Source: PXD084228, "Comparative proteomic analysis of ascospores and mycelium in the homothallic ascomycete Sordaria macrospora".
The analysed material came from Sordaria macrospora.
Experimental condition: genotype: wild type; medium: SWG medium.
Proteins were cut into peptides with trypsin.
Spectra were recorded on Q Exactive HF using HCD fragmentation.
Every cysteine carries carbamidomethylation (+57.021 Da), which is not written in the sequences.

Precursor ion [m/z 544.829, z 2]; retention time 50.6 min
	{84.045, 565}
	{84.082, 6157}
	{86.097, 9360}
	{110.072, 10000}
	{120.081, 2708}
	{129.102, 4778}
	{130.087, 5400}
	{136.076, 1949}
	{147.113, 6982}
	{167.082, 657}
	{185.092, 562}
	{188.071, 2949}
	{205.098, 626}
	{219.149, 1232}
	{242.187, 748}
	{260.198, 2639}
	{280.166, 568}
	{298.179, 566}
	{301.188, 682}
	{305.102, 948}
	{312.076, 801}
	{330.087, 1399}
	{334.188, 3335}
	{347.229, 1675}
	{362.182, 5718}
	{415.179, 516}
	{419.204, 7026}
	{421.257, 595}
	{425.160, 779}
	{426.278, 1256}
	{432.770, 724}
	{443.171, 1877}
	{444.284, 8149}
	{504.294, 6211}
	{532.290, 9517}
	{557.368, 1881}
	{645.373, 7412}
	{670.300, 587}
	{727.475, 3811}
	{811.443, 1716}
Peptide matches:
1. (pyro)-QLHGIIPSLK (very strong)
Mods: cyclisation to pyroglutamate on the N-terminus; Elemental formula: C51H85N13O13; Theoretical neutral mass: 1087.6390 Da; Share of listed intensity explained: 85%; Bond coverage: 8 of 9; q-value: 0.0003; Neutral mass: 1087.643 Da; Order taken from the database: Q1-L2
What each peak is: a1+ at 84.045; K-NH3 immonium at 84.082; L/I immonium at 86.097; H immonium at 110.072; y1-H2O+ at 129.102; y1-NH3+ at 130.087; y1+ at 147.113; int PS-H2O at 167.082; int PS at 185.092; y2-H2O+ at 242.187; y2+ at 260.198; int IPS-H2O at 280.166; int IPS at 298.179; a3+ at 334.188; y3+ at 347.229; b3+ at 362.182; b4+ at 419.204; int LHGI at 421.257; y8++ at 432.770; y4+ at 444.284; a5+ at 504.294; b5+ at 532.290; y5+ at 557.368; b6+ at 645.373; y7+ at 727.475; b8-H2O+ at 811.443